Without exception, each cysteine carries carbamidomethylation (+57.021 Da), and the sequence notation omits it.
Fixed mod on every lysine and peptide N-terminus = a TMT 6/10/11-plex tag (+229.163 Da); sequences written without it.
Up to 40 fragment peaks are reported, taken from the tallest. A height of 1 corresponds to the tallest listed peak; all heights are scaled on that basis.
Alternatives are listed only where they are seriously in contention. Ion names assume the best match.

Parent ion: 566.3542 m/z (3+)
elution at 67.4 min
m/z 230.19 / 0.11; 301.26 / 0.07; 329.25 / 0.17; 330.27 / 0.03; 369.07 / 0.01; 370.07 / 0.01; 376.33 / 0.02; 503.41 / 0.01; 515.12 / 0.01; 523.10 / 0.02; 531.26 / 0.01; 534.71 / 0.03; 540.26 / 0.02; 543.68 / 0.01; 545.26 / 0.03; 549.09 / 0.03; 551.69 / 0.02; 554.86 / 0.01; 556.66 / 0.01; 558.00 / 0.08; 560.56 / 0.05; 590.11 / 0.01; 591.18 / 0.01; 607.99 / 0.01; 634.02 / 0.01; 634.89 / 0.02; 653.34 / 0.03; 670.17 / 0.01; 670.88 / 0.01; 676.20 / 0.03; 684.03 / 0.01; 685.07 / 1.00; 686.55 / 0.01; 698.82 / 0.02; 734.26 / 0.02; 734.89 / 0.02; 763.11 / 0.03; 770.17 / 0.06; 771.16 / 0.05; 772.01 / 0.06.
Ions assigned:
685.07: y11^2
329.25: b1
301.26: a1
560.56: prec-H2O^3
653.34: b5
376.33: y1
Call: VPGGLPTSNLRK, 0.90
Modifications: only the fixed ones
Elemental formula: C70[13C]8H135N19[15N]2O20
Theoretical neutral mass: 1696.0401 Da
Mass error: +0.4 ppm
Intensity explained: 61%
Cleavages seen: 3 of 11
Protein match: Neuron navigator 1 (Nav1, Q8CH77)
Location: 79-90
Protein's organism: Mus musculus
Observed mass: 1696.041 Da

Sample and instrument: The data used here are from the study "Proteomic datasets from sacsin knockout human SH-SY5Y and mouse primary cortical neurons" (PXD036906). Sample source (organism): Mus musculus. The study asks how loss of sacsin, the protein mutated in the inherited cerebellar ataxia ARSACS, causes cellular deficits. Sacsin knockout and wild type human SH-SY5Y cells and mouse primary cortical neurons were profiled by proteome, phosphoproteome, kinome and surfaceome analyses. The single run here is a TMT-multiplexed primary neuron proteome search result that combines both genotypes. Proteins were cut into peptides with trypsin. Fragmented using CID. Low-resolution MS/MS; allow 0.5 m/z on fragment masses.